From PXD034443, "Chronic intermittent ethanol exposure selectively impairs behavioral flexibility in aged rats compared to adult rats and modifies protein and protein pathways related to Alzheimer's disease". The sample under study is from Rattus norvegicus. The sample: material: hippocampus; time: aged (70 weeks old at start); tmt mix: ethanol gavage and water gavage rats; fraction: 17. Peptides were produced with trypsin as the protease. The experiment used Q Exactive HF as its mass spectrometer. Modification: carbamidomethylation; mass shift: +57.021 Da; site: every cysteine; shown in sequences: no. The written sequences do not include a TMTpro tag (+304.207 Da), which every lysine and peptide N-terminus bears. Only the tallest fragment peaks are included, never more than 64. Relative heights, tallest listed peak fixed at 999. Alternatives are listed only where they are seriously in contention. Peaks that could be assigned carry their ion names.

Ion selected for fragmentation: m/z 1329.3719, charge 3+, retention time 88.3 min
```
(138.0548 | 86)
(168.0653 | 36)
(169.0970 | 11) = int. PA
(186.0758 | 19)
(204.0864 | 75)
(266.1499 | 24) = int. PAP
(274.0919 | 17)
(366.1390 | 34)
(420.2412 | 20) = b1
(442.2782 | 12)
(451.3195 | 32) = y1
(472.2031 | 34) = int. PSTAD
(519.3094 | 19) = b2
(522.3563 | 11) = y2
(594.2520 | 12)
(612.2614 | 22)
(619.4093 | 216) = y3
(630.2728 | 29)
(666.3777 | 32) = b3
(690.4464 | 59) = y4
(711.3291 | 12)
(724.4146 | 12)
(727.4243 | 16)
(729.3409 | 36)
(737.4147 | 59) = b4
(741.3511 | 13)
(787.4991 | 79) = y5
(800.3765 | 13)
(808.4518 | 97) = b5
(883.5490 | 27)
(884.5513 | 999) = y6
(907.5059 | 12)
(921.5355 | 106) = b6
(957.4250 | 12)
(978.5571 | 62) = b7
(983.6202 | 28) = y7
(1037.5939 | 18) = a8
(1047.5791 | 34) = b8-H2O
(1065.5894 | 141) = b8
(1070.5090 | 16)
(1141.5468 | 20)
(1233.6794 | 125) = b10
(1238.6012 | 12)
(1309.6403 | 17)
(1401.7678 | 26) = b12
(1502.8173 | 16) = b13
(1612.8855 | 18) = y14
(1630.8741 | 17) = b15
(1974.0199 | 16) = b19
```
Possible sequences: {"DVFAALGSPAPATGASGQASELAPSTADSAVPPAPAK": 0.99}
Share of listed intensity explained: 80%
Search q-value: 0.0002
Protein: Neural cell adhesion molecule 1 (Ncam1, A0A8I6ACD2)
Order taken from the database: P9-A10, P11-A12, G14-A15, S16-A19, S20-A23, P24-A30